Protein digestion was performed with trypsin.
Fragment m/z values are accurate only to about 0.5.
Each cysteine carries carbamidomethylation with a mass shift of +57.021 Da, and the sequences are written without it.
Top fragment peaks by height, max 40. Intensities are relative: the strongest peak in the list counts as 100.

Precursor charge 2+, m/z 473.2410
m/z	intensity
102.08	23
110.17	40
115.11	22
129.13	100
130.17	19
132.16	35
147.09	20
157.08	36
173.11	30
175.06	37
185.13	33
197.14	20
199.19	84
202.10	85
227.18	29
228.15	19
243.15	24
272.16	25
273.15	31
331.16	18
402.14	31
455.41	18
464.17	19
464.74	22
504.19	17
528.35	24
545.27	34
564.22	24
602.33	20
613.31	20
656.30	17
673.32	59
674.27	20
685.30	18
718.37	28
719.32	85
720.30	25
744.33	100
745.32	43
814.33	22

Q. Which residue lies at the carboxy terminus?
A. Leucine or isoleucine, L/I.

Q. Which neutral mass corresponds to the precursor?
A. (m/z − 1.00728) × 2 = 944.467 Da.

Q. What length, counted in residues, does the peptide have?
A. Length: 8 residues.

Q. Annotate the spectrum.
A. y(1) 132.16, y(4) 545.27, y(5) 673.32, y(6) 744.33, b(2) 202.10, b(6) 685.30, b(7) 814.33, y(2)-H2O 243.15, y(4)-NH3 528.35, y(5)-NH3 656.30, b(3) or y(4) 2+ 273.15, precursor-H2O 2+ 464.17, y(5) isotope 674.27, y(6) isotope 745.32

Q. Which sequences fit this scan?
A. SNAQRQEI - 99%

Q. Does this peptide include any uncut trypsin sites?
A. 1, on the C-terminal side of R5.

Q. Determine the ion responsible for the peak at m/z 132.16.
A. That peak, m/z 132.16, is y(1): the last residue (I), charge 1+.

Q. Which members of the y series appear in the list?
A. y1, y4, y5 and y6.

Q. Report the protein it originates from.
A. Annexin A5 (ANXA5, P08758), residues 46 to 53.